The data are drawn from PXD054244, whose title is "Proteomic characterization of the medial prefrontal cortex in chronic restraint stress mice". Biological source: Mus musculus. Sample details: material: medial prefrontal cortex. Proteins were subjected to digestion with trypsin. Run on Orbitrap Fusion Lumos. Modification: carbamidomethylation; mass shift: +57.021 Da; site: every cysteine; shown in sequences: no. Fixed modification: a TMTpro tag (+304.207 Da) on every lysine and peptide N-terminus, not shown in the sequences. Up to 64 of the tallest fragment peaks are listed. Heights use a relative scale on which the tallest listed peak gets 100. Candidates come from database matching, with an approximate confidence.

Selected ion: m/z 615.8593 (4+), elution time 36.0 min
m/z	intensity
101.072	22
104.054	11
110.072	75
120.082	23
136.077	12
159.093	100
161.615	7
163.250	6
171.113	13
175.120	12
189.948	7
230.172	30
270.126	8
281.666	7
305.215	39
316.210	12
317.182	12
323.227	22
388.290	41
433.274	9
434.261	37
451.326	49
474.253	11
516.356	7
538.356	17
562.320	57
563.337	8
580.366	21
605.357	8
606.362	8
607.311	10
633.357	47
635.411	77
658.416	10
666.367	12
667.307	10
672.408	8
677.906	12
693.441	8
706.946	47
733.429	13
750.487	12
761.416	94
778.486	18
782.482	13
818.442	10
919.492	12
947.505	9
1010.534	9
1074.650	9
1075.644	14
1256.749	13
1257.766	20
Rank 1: EQAQWTPTKFPSK (high)
Chemical formula: C95[13C]21H181N21[15N]6O30; Calculated monoisotopic mass: 2459.3994 Da; Precursor mass error: +3.5 ppm; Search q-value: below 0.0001; Source protein: Centrosomal protein of 170 kDa (Cep170, Q6A065); Neutral mass: 2459.408 Da; Residues the ladder does not order: T8-K9
Peaks accounted for: 101.072 immonium Q | 120.082 immonium F | 159.093 immonium W | 305.215 cleaved tag | 434.261 b1+ | 451.326 y1+ | 538.356 y2+ | 562.320 b2+ | 605.357 a3+ | 633.357 b3+ | 635.411 y3+ | 658.416 y6++ | 706.946 y7++ | 761.416 b4+ | 778.486 internal PTKF | 782.482 y4+ | 947.505 b5+